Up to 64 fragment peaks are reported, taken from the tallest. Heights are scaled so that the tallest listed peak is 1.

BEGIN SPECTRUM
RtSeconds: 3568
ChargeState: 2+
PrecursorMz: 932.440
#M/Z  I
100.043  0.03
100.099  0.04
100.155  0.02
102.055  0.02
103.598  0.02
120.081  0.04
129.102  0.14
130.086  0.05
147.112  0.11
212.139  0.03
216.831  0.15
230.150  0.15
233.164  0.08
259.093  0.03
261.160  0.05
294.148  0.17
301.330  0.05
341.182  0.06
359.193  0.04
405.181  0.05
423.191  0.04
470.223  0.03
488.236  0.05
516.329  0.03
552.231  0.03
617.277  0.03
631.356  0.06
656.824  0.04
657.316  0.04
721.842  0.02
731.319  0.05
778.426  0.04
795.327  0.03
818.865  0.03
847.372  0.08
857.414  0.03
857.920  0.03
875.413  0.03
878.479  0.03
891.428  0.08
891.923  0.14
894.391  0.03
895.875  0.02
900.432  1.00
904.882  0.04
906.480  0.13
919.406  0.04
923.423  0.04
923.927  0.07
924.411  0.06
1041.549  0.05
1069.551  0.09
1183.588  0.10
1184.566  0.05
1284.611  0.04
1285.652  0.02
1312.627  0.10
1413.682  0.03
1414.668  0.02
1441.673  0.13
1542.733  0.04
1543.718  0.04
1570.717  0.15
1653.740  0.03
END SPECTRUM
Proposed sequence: FIVRDFQYNEEEM[Oxidation]K
Confidence: 90%
Modified residues: oxidation on M13 | Molecular formula: C83H122N20O27S | Monoisotopic mass: 1862.8509 Da | Matched intensity: 69% | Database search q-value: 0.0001 | Protein: V-type proton ATPase subunit C 1 (Atp6v1c1, Q9Z1G3) | Location: 246-259 | Measured neutral mass: 1862.865 Da | Order not shown by the fragments: F1-I2, V3-R4
Peak labels: 900.43: precursor-64^2+; 294.15: y2; 230.15: y2-64; 1570.72: b12; 129.10: y1-18; 1441.67: b11; 906.48: b7; 147.11: y1; 1312.63: b10; 1183.59: b9; 1069.55: b8; 233.16: a2; 923.93: precursor-17^2+; 631.36: b5; 130.09: y1-17; 405.18: y3-18; 261.16: b2; 731.32: y6-64; 1041.55: a8; 488.24: y4-64; 359.19: y3-64; 423.19: y3; 656.82: b10^2+; 778.43: b6; 923.42: precursor-18^2+; 120.08: F immonium; 552.23: y4; 1413.68: a11; 617.28: y5-64; 795.33: y6; 516.33: b4; 102.06: E immonium

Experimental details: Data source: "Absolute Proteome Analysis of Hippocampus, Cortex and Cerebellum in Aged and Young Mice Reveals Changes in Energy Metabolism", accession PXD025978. Source species: Mus musculus. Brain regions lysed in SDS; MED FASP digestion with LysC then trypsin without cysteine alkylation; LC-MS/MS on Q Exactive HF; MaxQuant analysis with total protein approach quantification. Experimental condition: strain: C57BL/10J; extract: SDS lysate, MED FASP LysC and trypsin digest. Protease: trypsin. Note that the data were acquired on Q Exactive HF with HCD fragmentation.